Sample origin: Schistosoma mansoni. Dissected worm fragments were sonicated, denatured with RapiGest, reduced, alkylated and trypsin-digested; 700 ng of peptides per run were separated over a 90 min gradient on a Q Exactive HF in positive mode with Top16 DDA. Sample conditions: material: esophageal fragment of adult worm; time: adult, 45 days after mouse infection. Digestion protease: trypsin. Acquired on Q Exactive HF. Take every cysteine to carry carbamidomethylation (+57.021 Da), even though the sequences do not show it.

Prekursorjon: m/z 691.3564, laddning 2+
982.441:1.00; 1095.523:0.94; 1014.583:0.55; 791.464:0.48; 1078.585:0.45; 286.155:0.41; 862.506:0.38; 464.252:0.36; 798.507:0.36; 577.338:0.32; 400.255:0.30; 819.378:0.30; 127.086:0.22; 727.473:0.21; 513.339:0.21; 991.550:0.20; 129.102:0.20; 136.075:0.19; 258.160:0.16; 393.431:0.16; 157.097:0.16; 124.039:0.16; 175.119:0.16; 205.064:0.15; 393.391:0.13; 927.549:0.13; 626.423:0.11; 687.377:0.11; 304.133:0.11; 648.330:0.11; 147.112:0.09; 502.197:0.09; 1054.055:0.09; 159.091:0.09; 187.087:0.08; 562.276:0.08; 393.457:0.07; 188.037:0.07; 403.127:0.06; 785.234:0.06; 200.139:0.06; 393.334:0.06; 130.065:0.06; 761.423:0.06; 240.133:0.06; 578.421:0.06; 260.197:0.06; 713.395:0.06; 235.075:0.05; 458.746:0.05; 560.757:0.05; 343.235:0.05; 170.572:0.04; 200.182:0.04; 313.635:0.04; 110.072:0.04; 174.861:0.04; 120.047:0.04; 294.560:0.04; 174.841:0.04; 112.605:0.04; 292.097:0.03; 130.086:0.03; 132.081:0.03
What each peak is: 129.102 -> a2; 130.086 -> y1-NH3; 147.112 -> y1; 157.097 -> b2; 240.133 -> b3-CH4SO; 260.197 -> y2; 292.097 -> internal-GM(ox)S; 304.133 -> b3; 343.235 -> y3-CH4SO; 400.255 -> y4-CH4SO; 464.252 -> y4; 502.197 -> b5-H2O; 513.339 -> y5-CH4SO; 577.338 -> y5; 626.423 -> y6-CH4SO; 727.473 -> y7-CH4SO; 791.464 -> y7; 798.507 -> y8-CH4SO; 862.506 -> y8; 927.549 -> y9-CH4SO; 991.550 -> y9; 1014.583 -> y10-CH4SO; 1078.585 -> y10
Peptide: VGM(ox)SEATLLGM(ox)LK [0.99]
PTMs: oxidation on M3 and oxidation on M11
Molecular formula: C58H104N14O20S2
Matched intensity: 47%
Measured neutral mass: 1380.698 Da
Order taken from the database: V1-G2, T7-L8, G10-M11
Likely also present: VWLYEQCNLR (2+, m/z 690.84): 175.119 -> y1; 286.155 -> b2; 562.276 -> y4; 819.378 -> y6; 982.441 -> y7; 1095.523 -> y8